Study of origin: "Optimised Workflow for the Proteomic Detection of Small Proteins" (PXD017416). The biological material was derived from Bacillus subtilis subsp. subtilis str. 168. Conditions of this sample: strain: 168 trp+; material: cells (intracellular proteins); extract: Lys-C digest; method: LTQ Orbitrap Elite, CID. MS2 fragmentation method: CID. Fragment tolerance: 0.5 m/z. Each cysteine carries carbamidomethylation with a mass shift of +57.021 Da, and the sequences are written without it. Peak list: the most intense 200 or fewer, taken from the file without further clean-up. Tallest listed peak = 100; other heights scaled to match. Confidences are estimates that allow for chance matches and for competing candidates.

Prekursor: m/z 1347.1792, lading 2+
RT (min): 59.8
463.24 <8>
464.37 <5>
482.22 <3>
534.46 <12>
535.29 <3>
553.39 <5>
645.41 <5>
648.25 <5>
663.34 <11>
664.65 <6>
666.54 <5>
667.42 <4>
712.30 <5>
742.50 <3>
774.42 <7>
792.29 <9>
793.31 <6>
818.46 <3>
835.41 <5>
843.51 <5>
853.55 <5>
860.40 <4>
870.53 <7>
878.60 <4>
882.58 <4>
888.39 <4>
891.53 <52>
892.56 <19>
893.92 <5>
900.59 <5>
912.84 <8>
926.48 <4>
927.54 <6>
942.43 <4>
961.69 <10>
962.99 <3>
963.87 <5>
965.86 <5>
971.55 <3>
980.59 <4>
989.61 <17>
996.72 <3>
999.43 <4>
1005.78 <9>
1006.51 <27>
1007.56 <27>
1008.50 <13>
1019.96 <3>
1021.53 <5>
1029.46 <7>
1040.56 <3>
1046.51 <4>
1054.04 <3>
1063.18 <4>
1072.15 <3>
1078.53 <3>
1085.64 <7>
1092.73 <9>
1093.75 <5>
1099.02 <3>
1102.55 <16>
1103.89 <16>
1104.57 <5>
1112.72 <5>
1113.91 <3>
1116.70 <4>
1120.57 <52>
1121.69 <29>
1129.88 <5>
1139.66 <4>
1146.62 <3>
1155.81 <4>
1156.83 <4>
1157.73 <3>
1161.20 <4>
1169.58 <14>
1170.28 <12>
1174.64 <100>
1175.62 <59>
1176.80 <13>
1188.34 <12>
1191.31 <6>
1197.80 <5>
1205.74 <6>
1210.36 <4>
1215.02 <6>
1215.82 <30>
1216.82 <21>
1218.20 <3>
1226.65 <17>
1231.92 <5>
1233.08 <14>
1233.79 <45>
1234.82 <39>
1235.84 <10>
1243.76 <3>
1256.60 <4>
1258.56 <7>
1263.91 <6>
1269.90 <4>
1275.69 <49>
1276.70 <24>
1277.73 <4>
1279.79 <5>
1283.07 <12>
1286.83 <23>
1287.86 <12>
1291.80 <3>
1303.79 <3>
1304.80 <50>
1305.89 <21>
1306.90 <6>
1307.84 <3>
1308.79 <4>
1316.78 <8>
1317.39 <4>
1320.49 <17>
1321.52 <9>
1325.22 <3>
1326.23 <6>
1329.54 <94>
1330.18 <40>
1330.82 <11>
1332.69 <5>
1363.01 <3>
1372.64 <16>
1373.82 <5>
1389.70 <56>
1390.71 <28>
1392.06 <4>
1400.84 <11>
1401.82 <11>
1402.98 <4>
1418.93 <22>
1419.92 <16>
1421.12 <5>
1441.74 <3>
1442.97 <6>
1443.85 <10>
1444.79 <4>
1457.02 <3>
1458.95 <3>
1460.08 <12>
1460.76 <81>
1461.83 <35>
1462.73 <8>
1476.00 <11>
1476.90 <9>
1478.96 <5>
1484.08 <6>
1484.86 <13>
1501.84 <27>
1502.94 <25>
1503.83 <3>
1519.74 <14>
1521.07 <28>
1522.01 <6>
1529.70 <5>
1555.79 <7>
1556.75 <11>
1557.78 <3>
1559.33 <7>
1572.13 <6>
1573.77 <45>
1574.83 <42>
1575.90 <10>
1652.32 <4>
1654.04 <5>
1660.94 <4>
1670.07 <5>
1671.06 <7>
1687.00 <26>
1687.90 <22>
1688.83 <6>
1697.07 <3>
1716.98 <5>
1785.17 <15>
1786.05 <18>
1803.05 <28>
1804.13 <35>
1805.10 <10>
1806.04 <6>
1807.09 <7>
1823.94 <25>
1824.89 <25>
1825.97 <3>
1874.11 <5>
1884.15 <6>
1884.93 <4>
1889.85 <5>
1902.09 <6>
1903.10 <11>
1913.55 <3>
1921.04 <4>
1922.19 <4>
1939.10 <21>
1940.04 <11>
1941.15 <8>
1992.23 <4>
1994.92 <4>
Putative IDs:
1. ELLNTLADHLLANTPADVEEAMGQK: 0.99
Mods: none
Mass error: +2.2 ppm
Explained intensity: 59%
Bonds covered: 16 of 24
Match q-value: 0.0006
Protein match: Elongation factor Ts (tsf, P80700)
Location: 90-114
Ion assignments: 463.24 [y4]; 534.46 [y5]; 663.34 [y6]; 792.29 [y7]; 891.53 [y8]; 1006.51 [y9]; 1174.64 [y11]; 1275.69 [y12]; 1389.70 [y13]; 1460.76 [y14]; 1573.77 [y15]; 1687.00 [y16]; 1823.94 [y17]; 1939.10 [y18]; 1005.78 [y19^2]; 1169.58 [y22^2]; 870.53 [b8]; 1007.56 [b9]; 1120.57 [b10]; 1233.79 [b11]; 1304.80 [b12]; 1418.93 [b13]; 1803.05 [b17]; 1902.09 [b18]; 645.41 [y6-18]; 774.42 [y7-18]; 1372.64 [y13-17]; 1555.79 [y15-18]; 1921.04 [y18-18]; 553.39 [b5-18]; 666.54 [b6-18]; 853.55 [b8-17]; 989.61 [b9-18]; 1215.82 [b11-18]; 1286.83 [b12-18]; 1400.84 [b13-18]; 1401.82 [b13-17]; 1501.84 [b14-18]; 1671.06 [b16-17]; 1884.15 [b18-18]; 1092.73 [a10]; 1205.74 [a11]; 1874.11 [a18]; 535.29 [y5 M+1]; 892.56 [y8 M+1]; 1008.50 [b9 M+1]; 1121.69 [b10 M+1]; 1175.62 [y11 M+1]; 1234.82 [b11 M+1]; 1276.70 [y12 M+1]; 1287.86 [b12-18 M+1]; 1305.89 [b12 M+1]; 1373.82 [y13-17 M+1]; 1390.71 [y13 M+1]; 1402.98 [b13-17 M+1]; 1419.92 [b13 M+1]; 1461.83 [y14 M+1]; 1502.94 [b14-18 M+1]; 1574.83 [y15 M+1]; 1804.13 [b17 M+1]; 1824.89 [y17 M+1]; 1922.19 [y18-18 M+1]; 1940.04 [y18 M+1]